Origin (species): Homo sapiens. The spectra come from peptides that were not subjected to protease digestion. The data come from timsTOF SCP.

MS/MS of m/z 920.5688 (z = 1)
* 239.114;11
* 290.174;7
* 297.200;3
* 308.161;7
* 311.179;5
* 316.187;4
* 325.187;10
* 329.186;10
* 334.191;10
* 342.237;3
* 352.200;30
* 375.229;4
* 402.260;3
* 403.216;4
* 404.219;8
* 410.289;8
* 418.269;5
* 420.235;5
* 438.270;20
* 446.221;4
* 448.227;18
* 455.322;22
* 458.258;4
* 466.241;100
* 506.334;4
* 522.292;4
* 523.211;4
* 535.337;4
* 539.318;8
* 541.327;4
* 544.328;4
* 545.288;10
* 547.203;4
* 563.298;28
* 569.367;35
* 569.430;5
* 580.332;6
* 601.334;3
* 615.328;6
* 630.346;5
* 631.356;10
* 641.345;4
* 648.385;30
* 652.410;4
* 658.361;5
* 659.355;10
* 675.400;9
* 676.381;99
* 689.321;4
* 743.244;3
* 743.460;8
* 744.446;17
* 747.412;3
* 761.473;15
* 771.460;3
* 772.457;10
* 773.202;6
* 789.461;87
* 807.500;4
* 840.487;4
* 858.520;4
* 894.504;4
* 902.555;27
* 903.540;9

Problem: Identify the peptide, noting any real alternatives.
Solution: {"HTINPILL": "almost certain"}

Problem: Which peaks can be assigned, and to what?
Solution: b2 (239.114), INP internal (325.187), TIN internal (329.186), b3 (352.200), INPI internal (438.270), b4-H2O (448.227), y4 (455.322), b4 (466.241), b5-H2O (545.288), b5 (563.298), y5 (569.367), a6 (648.385), b6-H2O (658.361), b6-NH3 (659.355), b6 (676.381), a7 (761.473), b7-H2O (771.460), b7 (789.461), p-H2O (902.555), p-NH3 (903.540)